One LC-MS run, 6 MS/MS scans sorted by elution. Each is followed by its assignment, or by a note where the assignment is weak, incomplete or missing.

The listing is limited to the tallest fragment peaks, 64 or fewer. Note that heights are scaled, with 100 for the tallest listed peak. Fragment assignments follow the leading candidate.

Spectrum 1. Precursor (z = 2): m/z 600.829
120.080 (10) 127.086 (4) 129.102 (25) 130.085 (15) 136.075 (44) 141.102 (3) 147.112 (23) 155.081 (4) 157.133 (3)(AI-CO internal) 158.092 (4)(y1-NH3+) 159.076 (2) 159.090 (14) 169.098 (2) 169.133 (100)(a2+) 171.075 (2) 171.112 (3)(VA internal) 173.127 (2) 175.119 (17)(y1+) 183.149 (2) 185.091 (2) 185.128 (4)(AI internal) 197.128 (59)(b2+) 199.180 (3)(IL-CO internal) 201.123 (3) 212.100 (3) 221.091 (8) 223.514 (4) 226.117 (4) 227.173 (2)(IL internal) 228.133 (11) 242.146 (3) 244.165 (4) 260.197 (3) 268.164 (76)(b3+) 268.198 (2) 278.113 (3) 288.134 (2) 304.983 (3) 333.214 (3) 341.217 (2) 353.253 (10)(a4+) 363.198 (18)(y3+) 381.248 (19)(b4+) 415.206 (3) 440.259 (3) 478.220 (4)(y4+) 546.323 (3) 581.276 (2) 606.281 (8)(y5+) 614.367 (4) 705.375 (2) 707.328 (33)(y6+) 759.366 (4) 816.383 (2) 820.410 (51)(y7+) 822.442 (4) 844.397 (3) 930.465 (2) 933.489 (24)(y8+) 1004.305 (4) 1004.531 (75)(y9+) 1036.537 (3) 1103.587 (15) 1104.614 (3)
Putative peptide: PVAILTQDTSR (confidence 0.99)
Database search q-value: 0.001
Source protein: Nuclear pore membrane glycoprotein 210 (Nup210, Q9QY81)

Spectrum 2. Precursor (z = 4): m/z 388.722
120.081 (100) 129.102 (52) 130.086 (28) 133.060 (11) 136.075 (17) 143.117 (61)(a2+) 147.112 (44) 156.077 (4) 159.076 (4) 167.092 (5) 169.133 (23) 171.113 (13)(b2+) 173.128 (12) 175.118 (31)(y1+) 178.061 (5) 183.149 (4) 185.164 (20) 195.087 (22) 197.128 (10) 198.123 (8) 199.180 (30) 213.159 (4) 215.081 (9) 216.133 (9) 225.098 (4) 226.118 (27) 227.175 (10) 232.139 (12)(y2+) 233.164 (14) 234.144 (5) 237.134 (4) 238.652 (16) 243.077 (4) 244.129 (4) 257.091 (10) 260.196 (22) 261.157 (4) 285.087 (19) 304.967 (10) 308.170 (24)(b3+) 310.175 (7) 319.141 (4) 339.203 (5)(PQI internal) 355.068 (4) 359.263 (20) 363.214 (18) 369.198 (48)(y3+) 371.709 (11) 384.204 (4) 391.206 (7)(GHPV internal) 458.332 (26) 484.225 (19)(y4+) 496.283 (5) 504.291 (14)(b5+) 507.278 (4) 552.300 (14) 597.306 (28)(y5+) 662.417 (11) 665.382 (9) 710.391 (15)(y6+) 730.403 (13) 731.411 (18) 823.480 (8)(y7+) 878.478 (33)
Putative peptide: IGHPVPQIILN[Deamidated]HGR (confidence 0.99)
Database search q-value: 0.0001
Source protein: Glomulin (Glmn, Q8BZM1)

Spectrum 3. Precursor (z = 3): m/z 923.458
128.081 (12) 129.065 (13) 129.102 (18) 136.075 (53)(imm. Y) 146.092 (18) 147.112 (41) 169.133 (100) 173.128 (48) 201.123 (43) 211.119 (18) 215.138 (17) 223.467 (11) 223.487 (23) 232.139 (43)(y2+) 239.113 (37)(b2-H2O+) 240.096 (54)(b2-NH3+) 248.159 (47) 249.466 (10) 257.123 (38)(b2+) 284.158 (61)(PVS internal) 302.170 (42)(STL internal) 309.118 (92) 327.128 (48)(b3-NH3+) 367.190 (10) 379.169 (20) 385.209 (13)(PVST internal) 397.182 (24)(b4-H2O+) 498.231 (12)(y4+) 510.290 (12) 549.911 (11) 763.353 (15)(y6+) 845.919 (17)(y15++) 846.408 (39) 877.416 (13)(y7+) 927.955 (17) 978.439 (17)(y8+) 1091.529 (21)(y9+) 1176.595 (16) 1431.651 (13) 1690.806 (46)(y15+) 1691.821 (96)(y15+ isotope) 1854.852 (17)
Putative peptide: QQSAPVSTLYPSTSNLLTNHQHEGR with an M+3 precursor (confidence 0.85)
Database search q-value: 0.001
Source protein: Signal transducing adapter molecule 1 (Stam, P70297)

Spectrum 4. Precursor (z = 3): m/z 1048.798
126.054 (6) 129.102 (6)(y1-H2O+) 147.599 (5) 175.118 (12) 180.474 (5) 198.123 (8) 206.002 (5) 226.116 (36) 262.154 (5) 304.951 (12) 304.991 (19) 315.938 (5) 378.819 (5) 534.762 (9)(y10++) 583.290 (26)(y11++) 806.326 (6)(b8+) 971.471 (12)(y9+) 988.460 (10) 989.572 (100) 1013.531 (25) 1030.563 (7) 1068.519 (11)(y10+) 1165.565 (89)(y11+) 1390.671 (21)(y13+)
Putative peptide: QNSSSSSQGSSSNSGGGSGIPQPPPGMSFYAAK with an M+1 precursor (confidence 0.60)

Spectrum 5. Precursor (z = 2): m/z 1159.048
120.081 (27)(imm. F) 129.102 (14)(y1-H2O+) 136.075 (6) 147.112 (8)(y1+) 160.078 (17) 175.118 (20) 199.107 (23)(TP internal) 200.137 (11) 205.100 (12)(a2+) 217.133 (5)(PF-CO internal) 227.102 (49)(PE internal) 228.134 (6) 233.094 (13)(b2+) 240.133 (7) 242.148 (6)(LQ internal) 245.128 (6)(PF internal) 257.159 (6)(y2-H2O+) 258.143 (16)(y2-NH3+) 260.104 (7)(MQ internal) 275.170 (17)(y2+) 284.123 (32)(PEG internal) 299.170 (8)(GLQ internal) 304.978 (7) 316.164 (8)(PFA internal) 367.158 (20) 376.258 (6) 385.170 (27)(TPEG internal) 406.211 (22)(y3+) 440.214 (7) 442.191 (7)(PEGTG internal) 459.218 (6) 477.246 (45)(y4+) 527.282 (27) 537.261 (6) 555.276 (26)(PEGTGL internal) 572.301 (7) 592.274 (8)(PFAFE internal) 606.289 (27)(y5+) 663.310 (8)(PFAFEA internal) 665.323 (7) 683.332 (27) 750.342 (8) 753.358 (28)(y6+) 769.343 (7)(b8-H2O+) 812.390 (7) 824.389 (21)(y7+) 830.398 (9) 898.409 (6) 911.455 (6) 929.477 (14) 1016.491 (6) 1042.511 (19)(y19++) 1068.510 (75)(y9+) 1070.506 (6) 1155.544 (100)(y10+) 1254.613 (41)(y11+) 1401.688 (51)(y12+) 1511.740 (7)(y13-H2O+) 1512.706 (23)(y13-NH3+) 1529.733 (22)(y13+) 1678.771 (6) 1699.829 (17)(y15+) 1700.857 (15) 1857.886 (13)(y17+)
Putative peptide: MTPEGTGLQFVSPFAFEAMQK with an M+1 precursor (confidence 0.99)
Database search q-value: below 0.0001
Source protein: Integrator complex subunit 2 (Ints2, Q80UK8)

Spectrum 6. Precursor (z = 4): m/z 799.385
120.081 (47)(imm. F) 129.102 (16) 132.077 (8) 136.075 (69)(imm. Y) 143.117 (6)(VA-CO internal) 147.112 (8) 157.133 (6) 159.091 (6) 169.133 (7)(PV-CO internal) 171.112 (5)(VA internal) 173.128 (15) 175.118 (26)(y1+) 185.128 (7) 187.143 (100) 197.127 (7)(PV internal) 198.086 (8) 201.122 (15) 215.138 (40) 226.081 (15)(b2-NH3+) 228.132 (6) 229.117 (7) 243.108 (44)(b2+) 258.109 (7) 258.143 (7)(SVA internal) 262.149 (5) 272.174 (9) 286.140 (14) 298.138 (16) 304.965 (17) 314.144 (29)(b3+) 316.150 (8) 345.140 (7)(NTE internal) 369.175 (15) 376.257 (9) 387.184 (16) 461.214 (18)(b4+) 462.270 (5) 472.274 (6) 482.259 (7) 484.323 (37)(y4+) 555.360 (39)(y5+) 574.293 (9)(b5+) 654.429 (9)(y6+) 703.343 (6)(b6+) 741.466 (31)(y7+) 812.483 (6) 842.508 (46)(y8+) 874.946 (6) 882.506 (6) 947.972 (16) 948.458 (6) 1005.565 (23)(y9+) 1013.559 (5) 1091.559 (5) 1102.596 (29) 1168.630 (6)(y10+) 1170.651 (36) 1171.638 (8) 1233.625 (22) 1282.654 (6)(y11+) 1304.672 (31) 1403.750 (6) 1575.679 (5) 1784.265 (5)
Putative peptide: NQAFIEMNTEEAANTM[Oxidation]VNYYTSVAPVLR with an M+2 precursor (confidence 0.45) or NQAFIEM[Oxidation]NTEEAANTMVNYYTSVAPVLR with an M+2 precursor (confidence 0.40)

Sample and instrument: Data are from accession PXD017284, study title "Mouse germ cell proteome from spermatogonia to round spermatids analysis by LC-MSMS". The sample comes from Mus musculus. The sample: material: male germ cells; fraction: fraction 4. Enzyme: trypsin. Mass spectrometer Q Exactive HF, fragmentation HCD.